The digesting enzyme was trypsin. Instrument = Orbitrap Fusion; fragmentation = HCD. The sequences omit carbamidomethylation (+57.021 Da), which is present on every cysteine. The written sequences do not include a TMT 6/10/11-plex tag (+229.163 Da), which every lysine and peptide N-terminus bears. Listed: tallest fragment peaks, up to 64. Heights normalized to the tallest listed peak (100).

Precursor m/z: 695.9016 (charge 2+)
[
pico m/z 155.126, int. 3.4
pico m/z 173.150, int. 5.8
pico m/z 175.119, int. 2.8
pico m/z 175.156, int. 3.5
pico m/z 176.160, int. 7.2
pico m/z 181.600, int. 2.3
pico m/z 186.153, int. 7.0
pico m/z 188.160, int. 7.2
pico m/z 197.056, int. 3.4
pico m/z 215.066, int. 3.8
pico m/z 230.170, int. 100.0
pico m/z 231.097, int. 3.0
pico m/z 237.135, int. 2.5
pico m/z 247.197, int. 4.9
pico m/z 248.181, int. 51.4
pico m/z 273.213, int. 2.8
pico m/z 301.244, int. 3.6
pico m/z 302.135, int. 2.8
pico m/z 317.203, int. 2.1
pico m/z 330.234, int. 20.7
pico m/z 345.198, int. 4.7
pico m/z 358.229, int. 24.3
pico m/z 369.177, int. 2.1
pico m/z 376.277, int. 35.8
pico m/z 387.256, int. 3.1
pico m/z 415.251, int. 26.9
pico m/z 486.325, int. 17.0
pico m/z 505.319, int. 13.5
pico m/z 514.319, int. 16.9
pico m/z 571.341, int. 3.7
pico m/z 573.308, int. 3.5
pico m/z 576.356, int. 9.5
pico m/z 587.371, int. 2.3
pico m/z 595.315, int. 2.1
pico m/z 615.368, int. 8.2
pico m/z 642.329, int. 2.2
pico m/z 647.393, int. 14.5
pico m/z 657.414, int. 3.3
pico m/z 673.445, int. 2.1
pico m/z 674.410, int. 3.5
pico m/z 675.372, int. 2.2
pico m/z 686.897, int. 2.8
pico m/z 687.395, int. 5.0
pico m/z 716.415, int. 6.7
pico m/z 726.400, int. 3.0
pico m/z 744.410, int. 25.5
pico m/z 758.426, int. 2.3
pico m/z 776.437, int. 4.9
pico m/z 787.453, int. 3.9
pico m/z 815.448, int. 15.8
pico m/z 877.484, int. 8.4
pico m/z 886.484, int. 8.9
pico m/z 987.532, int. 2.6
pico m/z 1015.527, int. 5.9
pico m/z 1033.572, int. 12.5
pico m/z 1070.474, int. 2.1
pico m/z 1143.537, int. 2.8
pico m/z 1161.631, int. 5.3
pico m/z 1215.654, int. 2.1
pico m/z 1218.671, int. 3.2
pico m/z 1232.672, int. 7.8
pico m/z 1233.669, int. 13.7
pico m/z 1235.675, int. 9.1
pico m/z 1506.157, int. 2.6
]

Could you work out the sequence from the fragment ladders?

The precursor has m/z 695.9016 and charge 2+, which gives a neutral mass of 1389.789 Da.

y series (read from the C-terminus; start 19.018, water plus a proton):
y1 376.277: +357.259 = K(+229.16)
y2 505.319: +129.042 = E
y3 576.356: +71.037 = A
y4 647.393: +71.037 = A
y5 776.437: +129.044 = E
y6 877.484: +101.047 = T
y(n) 1033.572: +156.088 = perhaps R, or G + V (order unknown)
Gap from the last y ion to MH+: 357.22 = Q with the terminal +229.16

b fragments, read from the N-terminus, starting with one proton (1.007):
b1 358.229: +357.222 = Q with the terminal +229.16
b2 415.251: +57.022 = G
b3 514.319: +99.068 = V
b4 615.368: +101.049 = T
b5 744.410: +129.042 = E
b6 815.448: +71.038 = A
b7 886.484: +71.036 = A
b8 1015.527: +129.043 = E
Whole peptide (MH+, less water) minus the last b ion: 357.26 = K(+229.16)

QGVTEAAEK is the matched peptide, and its calculated mass is 1389.787 Da.

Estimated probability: 0.99
Fragment ions:
ion	m/z
whole tag	230.170
int. TE	231.097
int. TEA	302.135
a1	330.234
b1	358.229
y1	376.277
a2	387.256
b2	415.251
a3	486.325
y2	505.319
b3	514.319
y3	576.356
a4	587.371
b4	615.368
y4	647.393
p-H2O²⁺	686.897
p-NH3²⁺	687.395
a5	716.415
b5-H2O	726.400
b5	744.410
y5-H2O	758.426
y5	776.437
a6	787.453
b6	815.448
y6	877.484
b7	886.484
a8	987.532
b8	1015.527
y8	1033.572